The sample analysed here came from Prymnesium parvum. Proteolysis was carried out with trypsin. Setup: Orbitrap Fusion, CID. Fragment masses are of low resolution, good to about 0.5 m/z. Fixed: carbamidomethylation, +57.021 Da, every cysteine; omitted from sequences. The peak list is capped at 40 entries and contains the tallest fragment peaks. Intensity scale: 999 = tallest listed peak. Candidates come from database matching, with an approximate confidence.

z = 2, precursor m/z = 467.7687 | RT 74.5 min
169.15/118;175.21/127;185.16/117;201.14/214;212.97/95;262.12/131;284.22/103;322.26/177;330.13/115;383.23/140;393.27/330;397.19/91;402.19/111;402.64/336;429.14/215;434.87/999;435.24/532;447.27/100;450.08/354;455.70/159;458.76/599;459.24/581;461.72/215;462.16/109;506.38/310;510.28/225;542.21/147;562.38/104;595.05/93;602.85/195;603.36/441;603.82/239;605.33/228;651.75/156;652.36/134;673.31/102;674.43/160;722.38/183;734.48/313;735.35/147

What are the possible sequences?
LSEVLAFR
Estimated confidence: very strong

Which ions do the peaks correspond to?
175.21,y1
201.14,b2
322.26,y2
330.13,b3
393.27,y3
429.14,b4
458.76,precursor-H2O++
506.38,y4
542.21,b5
605.33,y5
734.48,y6
735.35,y6 isotope

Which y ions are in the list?
y1, y2, y3, y4, y5 and y6.

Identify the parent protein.
Cytoplasmic dynein 2 heavy chain 1 (AB1Y20_007328, A0AB34IUW1), residues 330 to 337 (not unique: other genes encoding it, 1).

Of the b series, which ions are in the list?
b2, b3, b4 and b5.

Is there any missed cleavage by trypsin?
No.